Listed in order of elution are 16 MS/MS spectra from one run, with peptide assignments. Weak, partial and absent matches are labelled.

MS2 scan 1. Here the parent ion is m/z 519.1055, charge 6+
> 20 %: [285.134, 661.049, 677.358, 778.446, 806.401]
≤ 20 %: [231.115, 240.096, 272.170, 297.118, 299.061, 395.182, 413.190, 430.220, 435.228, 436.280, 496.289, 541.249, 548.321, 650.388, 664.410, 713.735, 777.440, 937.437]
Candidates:
1. HFQQQDGEGTPDRTLHEQLVKPLHGLK picked at isotope +1 (60%)
Annotation: y(6) 664.410 | y(17)+++ 661.049 | y(19)+++ 713.735 | b(2) 285.134 | b(3) 413.190 | b(4) 541.249 | b(3)-H2O 395.182

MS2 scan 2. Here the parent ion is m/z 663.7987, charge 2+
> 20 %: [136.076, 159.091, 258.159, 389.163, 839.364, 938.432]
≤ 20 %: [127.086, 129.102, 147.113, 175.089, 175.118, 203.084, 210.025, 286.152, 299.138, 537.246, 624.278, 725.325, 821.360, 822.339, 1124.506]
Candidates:
1. AMWVNTSAGSM[Oxidation]R (55%)
2. AMWVNTSSGAM[Oxidation]R (30%)
3. AMWVNTSSGSMR (5%)
The evidence is split between these peptides.
Annotation (best match): y(1) 175.118 | y(5) 537.246 | y(6) 624.278 | y(7) 725.325 | y(8) 839.364 | y(9) 938.432 | y(10) 1124.506 | b(2) 203.084 | b(3) 389.163 | y(8)-H2O 821.360 | y(8)-NH3 822.339 | a(2) 175.089 | internal WV-CO 258.159 | internal WV 286.152 | immonium W 159.091

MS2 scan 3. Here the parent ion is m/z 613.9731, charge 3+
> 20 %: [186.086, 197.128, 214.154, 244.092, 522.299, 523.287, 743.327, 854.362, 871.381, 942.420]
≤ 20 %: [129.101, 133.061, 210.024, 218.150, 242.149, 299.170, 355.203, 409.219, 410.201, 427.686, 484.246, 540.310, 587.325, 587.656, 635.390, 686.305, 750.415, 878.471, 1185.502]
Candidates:
1. QLANLLDQAQGSDEHAK picked at isotope +2 (99%)
Share of listed intensity explained: 88%
Annotation: y(2) 218.150 | y(3) 355.203 | y(4) 484.246 | y(6) 686.305 | y(7) 743.327 | y(8) 871.381 | y(9) 942.420 | y(11) 1185.502 | b(2) 242.149 | b(5) 540.310 | y(1)-H2O 129.101 | y(8)-NH3 854.362 | y(8)-NH3++ 427.686 | b(4)-H2O 409.219 | b(4)-NH3 410.201 | b(5)-H2O 522.299 | b(5)-NH3 523.287 | b(6)-H2O 635.390 | b(7)-H2O 750.415 | b(8)-H2O 878.471 | a(2) 214.154 | internal AN 186.086 | internal DQ 244.092 | internal LAN 299.170

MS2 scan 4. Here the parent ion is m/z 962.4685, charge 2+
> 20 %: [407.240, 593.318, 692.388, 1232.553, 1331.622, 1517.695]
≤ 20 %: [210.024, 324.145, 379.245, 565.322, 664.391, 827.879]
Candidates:
1. GVIHWVPADASVEC[Carbamidomethyl]EVR (85%)
Share of listed intensity explained: 98%
Annotation: y(11) 1232.553 | y(12) 1331.622 | y(13) 1517.695 | y(14)++ 827.879 | b(4) 407.240 | b(5) 593.318 | b(6) 692.388 | a(4) 379.245 | a(5) 565.322 | a(6) 664.391 | internal HW 324.145

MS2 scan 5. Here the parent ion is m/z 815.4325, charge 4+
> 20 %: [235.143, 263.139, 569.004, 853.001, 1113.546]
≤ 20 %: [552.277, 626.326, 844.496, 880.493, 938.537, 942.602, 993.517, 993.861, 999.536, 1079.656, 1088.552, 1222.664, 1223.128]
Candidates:
1. VYLEAHTPLDDQGNPSVVDKHTAVINALLK picked at isotope +1 (55%)
Annotation: y(9) 942.602 | y(10) 1079.656 | y(16)++ 853.001 | y(16)+++ 569.004 | y(18)++ 938.537 | y(23)++ 1222.664 | b(2) 263.139 | y(16)-NH3++ 844.496 | a(2) 235.143

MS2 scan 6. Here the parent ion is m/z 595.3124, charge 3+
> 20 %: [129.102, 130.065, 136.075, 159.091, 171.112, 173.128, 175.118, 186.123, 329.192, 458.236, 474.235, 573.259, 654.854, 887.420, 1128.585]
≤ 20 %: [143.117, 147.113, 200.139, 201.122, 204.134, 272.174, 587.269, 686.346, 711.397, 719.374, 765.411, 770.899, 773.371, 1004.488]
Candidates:
1. VPAEVLSSLNSIDEPGR picked at isotope +1 (90%)
Share of listed intensity explained: 32%
Annotation: y(1) 175.118 | y(3) 329.192 | y(4) 458.236 | y(5) 573.259 | y(6) 686.346 | y(7) 773.371 | y(8) 887.420 | b(8)-H2O 765.411

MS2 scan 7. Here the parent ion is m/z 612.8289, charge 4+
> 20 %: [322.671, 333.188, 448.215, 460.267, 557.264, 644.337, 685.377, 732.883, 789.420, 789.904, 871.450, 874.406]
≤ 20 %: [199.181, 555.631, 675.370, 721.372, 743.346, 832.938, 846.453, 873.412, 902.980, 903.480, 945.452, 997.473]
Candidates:
1. RFGVPAGWLDADRHILPVN[Deamidated]GTR (99%)
Share of listed intensity explained: 82%
Annotation: y(3) 333.188 | y(4) 448.215 | y(6) 644.337 | y(6)++ 322.671 | y(12)++ 675.370 | y(13)++ 732.883 | y(14)++ 789.420 | b(4) 460.267 | b(7) 685.377 | b(8) 871.450 | b(13)++ 721.372 | b(14)++ 789.904 | b(15)++ 846.453 | b(16)++ 902.980 | b(16)++ M+1 903.480

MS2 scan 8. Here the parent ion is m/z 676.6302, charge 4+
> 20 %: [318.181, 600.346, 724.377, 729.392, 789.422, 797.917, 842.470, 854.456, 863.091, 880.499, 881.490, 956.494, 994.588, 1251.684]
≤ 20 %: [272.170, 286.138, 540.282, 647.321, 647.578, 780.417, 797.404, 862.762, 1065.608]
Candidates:
1. KQGSAVLIGHPYPQTLAVLESQIPR picked at isotope +1 (90%)
Share of listed intensity explained: 39%
Annotation: y(2) 272.170 | y(5) 600.346 | y(6) 729.392 | y(7) 842.470 | b(12) 1251.684 | b(15)++ 789.422 | b(17)++ 881.490 | b(15)-H2O++ 780.417

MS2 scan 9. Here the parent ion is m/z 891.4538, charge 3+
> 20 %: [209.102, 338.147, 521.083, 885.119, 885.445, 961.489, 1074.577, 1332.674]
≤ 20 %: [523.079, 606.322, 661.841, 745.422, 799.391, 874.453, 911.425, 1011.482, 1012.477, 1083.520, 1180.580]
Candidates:
1. KAINDGQVMFIDQHLSETVEQLR picked at isotope +1 (90%)
Share of listed intensity explained: 58%
Annotation: y(6) 745.422 | y(7) 874.453 | y(8) 961.489 | y(9) 1074.577 | y(10)++ 606.322 | b(12) 1332.674 | b(14)++ 799.391 | y(11)-NH3++ 661.841 | parent-H2O+++ 885.119 | parent-NH3+++ 885.445

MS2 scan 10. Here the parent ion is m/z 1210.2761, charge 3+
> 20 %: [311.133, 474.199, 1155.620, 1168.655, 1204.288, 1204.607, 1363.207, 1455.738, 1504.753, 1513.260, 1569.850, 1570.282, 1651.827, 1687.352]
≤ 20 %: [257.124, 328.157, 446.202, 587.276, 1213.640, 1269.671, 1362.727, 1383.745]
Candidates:
1. QQAYIN[Deamidated]GEWLDADNGQTIKVTNPATGEVIGTVPK (85%)
Share of listed intensity explained: 78%
Annotation: y(12) 1168.655 | y(14) 1383.745 | y(23)++ 1155.620 | y(25)++ 1269.671 | y(26)++ 1362.727 | y(28)++ 1455.738 | y(29)++ 1513.260 | b(2) 257.124 | b(3) 328.157 | y(29)-NH3++ 1504.753 | b(3)-NH3 311.133 | b(4)-NH3 474.199 | b(5)-NH3 587.276 | parent-H2O+++ 1204.288 | parent-NH3+++ 1204.607

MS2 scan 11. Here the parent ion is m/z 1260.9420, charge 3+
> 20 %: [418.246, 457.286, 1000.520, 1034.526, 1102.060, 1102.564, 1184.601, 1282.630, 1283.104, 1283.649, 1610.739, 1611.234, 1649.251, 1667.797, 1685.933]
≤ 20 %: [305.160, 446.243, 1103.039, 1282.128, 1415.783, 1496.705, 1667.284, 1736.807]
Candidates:
1. GAGFLLNDEMDDFSAKPGAANAFGVVGGDANAIEPGKR picked at isotope +2 (55%)
Annotation: y(4) 457.286 | y(12) 1184.601 | y(13) 1283.649 | y(22)++ 1034.526 | y(32)++ 1610.739 | y(33)++ 1667.284 | b(5) 446.243 | a(5) 418.246 | y(32)++ M+1 1611.234 | y(33)++ M+1 1667.797

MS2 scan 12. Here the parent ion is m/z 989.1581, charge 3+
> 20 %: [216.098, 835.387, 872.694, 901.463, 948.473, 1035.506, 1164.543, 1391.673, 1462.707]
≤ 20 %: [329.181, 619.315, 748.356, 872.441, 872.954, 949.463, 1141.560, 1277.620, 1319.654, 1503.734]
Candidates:
1. SQLGAVQNRFDSTVANLQ[Deamidated]SISENSTAAR (90%)
Share of listed intensity explained: 87%
Annotation: y(6) 619.315 | y(7) 748.356 | y(8) 835.387 | y(9) 948.473 | y(10) 1035.506 | y(11) 1164.543 | y(12) 1277.620 | y(13) 1391.673 | y(14) 1462.707 | y(21)++ 1141.560 | b(2) 216.098 | b(3) 329.181 | b(17)++ 901.463

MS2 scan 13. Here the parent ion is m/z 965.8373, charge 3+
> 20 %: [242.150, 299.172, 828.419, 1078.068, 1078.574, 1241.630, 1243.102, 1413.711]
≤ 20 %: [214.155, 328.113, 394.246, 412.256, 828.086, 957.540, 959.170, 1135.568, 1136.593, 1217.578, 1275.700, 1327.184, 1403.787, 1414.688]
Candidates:
1. QLGLPDDPTSIDQFITSHSPLKNEIK picked at isotope +2 (60%)
Annotation: y(19)++ 1078.068 | y(22)++ 1241.630 | b(2) 242.150 | b(3) 299.172 | b(4) 412.256 | b(4)-H2O 394.246 | a(2) 214.155 | parent-H2O+++ 959.170 | internal PDD 328.113 | y(19)++ M+1 1078.574

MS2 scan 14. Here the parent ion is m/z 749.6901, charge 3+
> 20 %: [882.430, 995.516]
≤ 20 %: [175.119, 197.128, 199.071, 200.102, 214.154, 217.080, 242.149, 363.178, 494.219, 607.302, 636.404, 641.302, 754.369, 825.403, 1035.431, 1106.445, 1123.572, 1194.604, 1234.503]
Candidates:
1. QIM[Oxidation]TGQC[Carbamidomethyl]SEAQIGAFLMGMR picked at isotope +2 (90%)
Share of listed intensity explained: 91%
Annotation: y(1) 175.119 | y(3) 363.178 | y(4) 494.219 | y(5) 607.302 | y(6) 754.369 | y(7) 825.403 | y(8) 882.430 | y(9) 995.516 | y(10) 1123.572 | y(11) 1194.604 | b(2) 242.149 | a(2) 214.154 | internal SE-H2O 199.071 | internal AQ 200.102 | internal SE 217.080

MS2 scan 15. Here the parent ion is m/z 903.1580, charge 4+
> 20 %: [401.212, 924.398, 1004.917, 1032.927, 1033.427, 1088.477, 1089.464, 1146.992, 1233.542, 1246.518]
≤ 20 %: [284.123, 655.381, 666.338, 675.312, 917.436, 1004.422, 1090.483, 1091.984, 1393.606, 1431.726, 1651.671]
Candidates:
1. VLMPTLEATC[Carbamidomethyl]SLDLGC[Carbamidomethyl]PVEEFSAFC[Carbamidomethyl]DQHPER picked at isotope +1 (90%)
Share of listed intensity explained: 83%
Annotation: y(3) 401.212 | y(5) 666.338 | y(8) 1088.477 | y(10) 1246.518 | y(11) 1393.606 | y(13) 1651.671 | y(15)++ 924.398 | y(16)++ 1004.422 | y(17)++ 1032.927 | y(18)++ 1089.464 | y(19)++ 1146.992 | b(6) 655.381 | y(16)++ M+1 1004.917 | y(17)++ M+1 1033.427

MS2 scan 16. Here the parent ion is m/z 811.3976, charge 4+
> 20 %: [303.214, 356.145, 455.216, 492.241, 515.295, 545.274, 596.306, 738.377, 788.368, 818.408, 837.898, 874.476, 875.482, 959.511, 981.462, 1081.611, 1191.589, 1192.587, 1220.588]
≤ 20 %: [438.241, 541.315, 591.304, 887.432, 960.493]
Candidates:
1. RHFYLSIDGMPEEVVFEPLNEFVGGGSSK picked at isotope +2 (50%)
2. RHFYLSIDGMPEEVVFEPLNEFVSGGGSK picked at isotope +2 (40%)
The evidence is split between these peptides.
Annotation (best match): y(6) 492.241 | y(7) 591.304 | y(8) 738.377 | y(10) 981.462 | y(12) 1191.589 | y(12)++ 596.306 | b(9)++ 545.274 | b(10) 1220.588 | b(13)++ 788.368 | b(14)++ 837.898 | b(15)++ 887.432 | a(10) 1192.587 | internal PEE 356.145 | internal PEEV 455.216

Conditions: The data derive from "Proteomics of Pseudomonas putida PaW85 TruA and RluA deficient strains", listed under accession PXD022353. Source species: Pseudomonas putida KT2440. Conditions of this sample: strain: PaW85 (KT2440 isogenic); material: whole cells; genotype: rluA deletion; medium: M9 glucose + casamino acids; time: mid-log phase. The peptides result from digestion with trypsin. Recorded on LTQ Orbitrap XL.